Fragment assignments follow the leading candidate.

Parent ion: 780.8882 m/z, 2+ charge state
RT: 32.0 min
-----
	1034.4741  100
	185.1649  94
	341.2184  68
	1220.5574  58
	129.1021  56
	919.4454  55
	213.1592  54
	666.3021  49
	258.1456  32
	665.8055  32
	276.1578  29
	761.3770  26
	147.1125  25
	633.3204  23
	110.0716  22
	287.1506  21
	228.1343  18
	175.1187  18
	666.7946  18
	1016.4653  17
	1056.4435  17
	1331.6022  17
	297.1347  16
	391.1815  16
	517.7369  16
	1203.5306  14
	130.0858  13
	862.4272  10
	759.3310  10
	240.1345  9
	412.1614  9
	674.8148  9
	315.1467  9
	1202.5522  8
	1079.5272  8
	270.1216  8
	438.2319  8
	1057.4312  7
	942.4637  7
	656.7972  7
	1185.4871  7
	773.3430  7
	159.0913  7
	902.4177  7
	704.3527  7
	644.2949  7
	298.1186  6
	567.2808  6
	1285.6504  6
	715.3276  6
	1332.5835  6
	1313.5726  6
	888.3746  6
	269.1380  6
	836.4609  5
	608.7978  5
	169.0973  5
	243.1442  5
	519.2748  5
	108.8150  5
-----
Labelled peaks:
129.1021 → y1-H2O
130.0858 → y1-NH3
147.1125 → y1
159.0913 → imm. W
185.1649 → a2
213.1592 → b2
228.1343 → internal VQ
243.1442 → internal NK
258.1456 → y2-H2O
276.1578 → y2
287.1506 → internal QW-CO
315.1467 → internal QW
341.2184 → b3
391.1815 → y3
517.7369 → y10(2+)
519.2748 → y4
633.3204 → y5
665.8055 → y12-H2O(2+)
666.3021 → y12-NH3(2+)
674.8148 → y12(2+)
704.3527 → y6
715.3276 → y13-H2O(2+)
761.3770 → y7
862.4272 → y8
902.4177 → y9-NH3
919.4454 → y9
1016.4653 → y10-H2O
1034.4741 → y10
1202.5522 → y11-H2O
1203.5306 → y11-NH3
1220.5574 → y11
Suggested sequence: LVQWN(deam)GTGANKDEK
Match confidence: 99%
Mods: deamidation on N5; Monoisotopic mass: 1559.7580 Da; Intensity explained: 77%; Backbone bonds with an ion: 12 of 13; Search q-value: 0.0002

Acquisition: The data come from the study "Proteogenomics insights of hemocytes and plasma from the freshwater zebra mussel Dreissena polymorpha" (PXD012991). Sample source (organism): Dreissena polymorpha. Protein digestion was performed with trypsin. Instrument for these spectra: Q Exactive.